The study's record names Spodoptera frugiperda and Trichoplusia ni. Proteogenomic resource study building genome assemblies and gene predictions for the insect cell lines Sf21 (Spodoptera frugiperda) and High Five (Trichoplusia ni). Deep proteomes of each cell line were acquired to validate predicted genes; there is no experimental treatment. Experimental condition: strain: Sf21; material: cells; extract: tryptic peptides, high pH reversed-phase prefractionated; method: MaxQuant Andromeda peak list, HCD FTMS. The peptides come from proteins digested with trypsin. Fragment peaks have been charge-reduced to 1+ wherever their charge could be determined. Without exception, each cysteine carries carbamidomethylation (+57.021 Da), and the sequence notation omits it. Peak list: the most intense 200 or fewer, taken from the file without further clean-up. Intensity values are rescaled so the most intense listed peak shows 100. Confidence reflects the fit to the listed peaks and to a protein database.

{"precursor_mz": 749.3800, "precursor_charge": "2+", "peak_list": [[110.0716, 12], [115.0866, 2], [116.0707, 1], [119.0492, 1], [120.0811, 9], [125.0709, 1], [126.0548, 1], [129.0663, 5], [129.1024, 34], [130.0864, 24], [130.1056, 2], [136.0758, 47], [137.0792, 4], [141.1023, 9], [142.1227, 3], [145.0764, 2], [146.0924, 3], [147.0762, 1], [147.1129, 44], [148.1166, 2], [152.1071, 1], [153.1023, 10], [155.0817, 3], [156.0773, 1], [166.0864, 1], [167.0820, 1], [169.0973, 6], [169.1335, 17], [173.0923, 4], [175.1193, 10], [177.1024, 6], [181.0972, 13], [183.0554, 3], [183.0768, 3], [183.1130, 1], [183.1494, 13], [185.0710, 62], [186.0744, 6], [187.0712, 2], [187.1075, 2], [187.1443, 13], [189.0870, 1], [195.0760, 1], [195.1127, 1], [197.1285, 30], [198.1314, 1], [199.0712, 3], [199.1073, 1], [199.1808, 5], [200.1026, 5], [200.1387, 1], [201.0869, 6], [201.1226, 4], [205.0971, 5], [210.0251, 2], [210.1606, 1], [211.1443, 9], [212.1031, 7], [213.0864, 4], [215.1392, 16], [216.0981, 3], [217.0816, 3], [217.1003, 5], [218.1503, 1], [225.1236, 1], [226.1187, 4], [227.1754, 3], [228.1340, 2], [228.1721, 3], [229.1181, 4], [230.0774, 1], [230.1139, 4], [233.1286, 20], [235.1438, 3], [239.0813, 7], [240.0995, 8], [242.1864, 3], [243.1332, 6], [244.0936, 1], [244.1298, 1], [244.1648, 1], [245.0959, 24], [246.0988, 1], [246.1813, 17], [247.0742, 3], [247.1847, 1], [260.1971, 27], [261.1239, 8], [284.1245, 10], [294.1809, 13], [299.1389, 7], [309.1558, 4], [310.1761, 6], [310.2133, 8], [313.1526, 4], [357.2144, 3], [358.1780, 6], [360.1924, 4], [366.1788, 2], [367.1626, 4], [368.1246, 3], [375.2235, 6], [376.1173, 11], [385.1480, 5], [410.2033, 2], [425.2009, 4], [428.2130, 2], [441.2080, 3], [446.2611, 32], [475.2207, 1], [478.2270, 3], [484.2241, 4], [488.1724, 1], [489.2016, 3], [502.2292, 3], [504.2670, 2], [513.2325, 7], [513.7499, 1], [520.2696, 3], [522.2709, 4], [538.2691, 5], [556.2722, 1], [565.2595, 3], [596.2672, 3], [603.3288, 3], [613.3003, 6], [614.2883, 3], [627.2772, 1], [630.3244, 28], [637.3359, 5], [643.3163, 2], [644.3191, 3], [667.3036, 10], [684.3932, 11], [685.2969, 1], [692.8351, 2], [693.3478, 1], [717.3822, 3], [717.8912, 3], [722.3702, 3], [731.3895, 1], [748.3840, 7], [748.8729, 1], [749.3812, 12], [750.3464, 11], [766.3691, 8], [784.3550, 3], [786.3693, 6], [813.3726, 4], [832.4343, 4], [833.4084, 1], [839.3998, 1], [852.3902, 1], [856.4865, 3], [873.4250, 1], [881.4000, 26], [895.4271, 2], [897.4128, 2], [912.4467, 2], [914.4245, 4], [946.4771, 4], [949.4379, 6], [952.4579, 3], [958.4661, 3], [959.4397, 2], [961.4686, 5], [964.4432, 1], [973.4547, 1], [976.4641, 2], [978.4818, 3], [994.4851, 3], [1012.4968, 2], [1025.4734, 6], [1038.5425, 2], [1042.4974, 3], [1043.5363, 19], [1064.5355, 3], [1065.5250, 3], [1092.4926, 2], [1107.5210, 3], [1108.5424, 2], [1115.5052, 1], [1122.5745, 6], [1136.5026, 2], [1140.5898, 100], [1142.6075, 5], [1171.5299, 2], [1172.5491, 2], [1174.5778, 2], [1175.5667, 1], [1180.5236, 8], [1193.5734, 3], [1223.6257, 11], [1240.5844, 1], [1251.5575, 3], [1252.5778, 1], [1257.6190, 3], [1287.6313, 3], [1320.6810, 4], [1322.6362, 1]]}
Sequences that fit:
* LPM[Oxidation]PPNTQVEDLK (0.90)
Mods: oxidation on M3 | Formula: C65H108N16O22S | Calculated mass: 1496.7545 Da | Backbone bonds with an ion: 12 of 12 | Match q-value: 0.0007
Fragment matches: y10 (1140.5898) | y1 (147.1129) | y1-H2O (129.1024) | y2 (260.1971) | y1-NH3 (130.0864) | y9 (1043.5363) | b3-CH4SO (294.1809) | a2 (183.1494) | p++ (749.3812) | y11-CH4SO (1223.6257) | b2 (211.1443) | y3 (375.2235) | y10-H2O (1122.5745) | b3 (358.1780) | y7 (832.4343) | PNT internal (313.1526) | y9++ (522.2709) | PPN internal (309.1558) | y12-CH4SO (1320.6810) | y8 (946.4771) | y11 (1287.6313) | p-CH4SO++ (717.3822) | y5 (603.3288) | y11++ (644.3191) | y3-H2O (357.2144) | y2-H2O (242.1864) | PNTQ internal (441.2080) | y1-H2O isotope (130.1056) | y1 isotope (148.1166) | PPNT internal (410.2033) | y12++ (692.8351) | b11-CH4SO (1174.5778) | y4 (504.2670) | b8 (895.4271) | y6 (731.3895)